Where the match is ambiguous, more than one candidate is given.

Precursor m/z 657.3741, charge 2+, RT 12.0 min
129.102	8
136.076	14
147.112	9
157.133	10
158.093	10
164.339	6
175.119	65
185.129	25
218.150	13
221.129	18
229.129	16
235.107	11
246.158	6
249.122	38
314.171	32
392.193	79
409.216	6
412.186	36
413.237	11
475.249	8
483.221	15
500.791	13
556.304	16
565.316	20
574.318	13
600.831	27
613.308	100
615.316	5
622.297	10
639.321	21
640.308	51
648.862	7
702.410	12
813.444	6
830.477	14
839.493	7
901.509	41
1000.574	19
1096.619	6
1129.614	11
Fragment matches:
m/z 147.112: y1 +K
m/z 218.150: y2 +A
m/z 475.249: y4 +QE
m/z 574.318: y5 +V
m/z 702.410: y6 +K
m/z 830.477: y7 +Q
m/z 901.509: y8 +A
m/z 1000.574: y9 +V
m/z 500.791: y9++
m/z 1129.614: y10 +E
m/z 565.316: y10++
m/z 600.831: y11++ +A
m/z 185.129: b2 +LA
m/z 314.171: b3 +E
m/z 413.237: b4 +V
m/z 839.493: b8
m/z 129.102: y1-H2O
m/z 556.304: y5-H2O
m/z 813.444: y7-NH3
m/z 157.133: a2
m/z 648.862: prec-NH3++
Peptide candidates:
1. LAEVAQKVQEAK - 0.99
PTMs: none; Monoisotopic mass: 1312.7351 Da; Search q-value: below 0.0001; Protein: Band 7 protein (Amuc_0578, B2UPD8); Residues: 261-272; Stretches of unproven order: Q9-E10

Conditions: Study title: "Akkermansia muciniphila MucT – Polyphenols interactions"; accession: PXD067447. Derived from Akkermansia muciniphila ATCC BAA-835. Experimental condition: strain: MucT (ATCC BAA-835); material: cells; medium: basal medium; treatment: vehicle control; time: 21 h. Protein cleavage by trypsin. Acquisition details: instrument Orbitrap Exploris 480, fragmentation HCD.